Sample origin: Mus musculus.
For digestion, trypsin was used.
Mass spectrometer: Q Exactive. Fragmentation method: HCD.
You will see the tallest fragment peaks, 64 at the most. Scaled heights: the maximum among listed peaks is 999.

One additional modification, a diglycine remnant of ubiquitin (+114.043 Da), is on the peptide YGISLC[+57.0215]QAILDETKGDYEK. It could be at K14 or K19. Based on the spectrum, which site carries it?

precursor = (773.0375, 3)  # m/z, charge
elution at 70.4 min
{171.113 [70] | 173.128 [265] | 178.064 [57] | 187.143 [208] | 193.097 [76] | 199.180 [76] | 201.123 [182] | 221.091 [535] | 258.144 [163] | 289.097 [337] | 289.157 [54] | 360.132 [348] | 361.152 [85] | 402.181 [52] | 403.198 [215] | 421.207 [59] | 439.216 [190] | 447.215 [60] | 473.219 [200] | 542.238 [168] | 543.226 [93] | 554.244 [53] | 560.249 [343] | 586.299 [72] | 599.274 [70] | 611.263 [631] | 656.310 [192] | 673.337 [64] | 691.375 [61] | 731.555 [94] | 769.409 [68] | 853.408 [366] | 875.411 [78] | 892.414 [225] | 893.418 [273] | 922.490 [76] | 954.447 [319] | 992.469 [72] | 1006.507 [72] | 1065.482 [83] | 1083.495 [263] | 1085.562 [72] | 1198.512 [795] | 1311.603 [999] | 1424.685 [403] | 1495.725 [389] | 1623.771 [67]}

K14 is the site: YGISLC[+57.0215]QAILDETK[+114.0429]GDYEK. y3 at 439.216, y4 at 554.244 and y5 at 611.263 can be explained by K14 but not by K19.

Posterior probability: 99%
Ions assigned: int GI (171.113); int IS-CO (173.128); a2 (193.097); int IS (201.123); b2 (221.091); y2-H2O (258.144); int C[+57.0215]Q (289.097); int C[+57.0215]QA (360.132); int SLC[+57.0215] (361.152); int LC[+57.0215]Q (402.181); b4-H2O (403.198); b4 (421.207); y3 (439.216); int LC[+57.0215]QA (473.219); y4 (554.244); y5 (611.263); y10^2 (656.310); y6 (853.408); b8-H2O (875.411); y14^2 (892.414); b8 (893.418); y7 (954.447); y16^2 (992.469); b9 (1006.507); y8-H2O (1065.482); y8 (1083.495); y9 (1198.512); y10 (1311.603); y11 (1424.685); y12 (1495.725); y13 (1623.771)